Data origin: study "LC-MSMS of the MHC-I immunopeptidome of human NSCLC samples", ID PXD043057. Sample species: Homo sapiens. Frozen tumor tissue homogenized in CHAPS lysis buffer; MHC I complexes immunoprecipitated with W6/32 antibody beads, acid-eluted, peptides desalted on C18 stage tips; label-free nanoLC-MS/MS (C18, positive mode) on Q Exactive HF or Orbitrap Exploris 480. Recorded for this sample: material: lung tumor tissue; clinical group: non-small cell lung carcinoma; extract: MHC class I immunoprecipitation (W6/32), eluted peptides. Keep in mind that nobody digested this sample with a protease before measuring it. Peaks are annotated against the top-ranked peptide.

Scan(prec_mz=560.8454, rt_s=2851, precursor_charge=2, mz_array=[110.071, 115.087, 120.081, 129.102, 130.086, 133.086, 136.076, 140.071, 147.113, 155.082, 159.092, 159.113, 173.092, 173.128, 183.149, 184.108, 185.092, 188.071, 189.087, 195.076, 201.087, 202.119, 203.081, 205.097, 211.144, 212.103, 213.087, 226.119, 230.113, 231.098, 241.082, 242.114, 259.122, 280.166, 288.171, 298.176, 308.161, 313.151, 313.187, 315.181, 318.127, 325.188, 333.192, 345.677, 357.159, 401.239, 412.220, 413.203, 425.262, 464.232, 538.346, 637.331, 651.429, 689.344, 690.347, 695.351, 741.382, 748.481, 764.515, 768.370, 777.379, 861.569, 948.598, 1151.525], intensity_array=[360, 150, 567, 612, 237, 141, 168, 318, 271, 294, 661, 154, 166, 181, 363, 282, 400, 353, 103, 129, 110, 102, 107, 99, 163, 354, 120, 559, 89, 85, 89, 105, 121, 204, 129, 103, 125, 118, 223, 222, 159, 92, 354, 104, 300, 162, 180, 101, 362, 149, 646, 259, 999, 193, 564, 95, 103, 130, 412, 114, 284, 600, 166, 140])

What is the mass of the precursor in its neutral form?
That works out to 1119.676 Da: (m/z − 1.00728) × 2.

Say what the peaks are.
110.07 H immonium, 155.08 b2-H2O+, 173.09 b2+, 242.11 b3-H2O+, 280.17 internal SPI-H2O, 298.18 internal SPI, 425.26 y3+, 538.35 y4+, 651.43 y5+, 764.52 y6+, 861.57 y7+, 948.60 y8+

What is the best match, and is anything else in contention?
ATSPIIIHRL
How sure: 0.99

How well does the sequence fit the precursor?
We calculate m/z 560.8455, so the error is -0.2 ppm.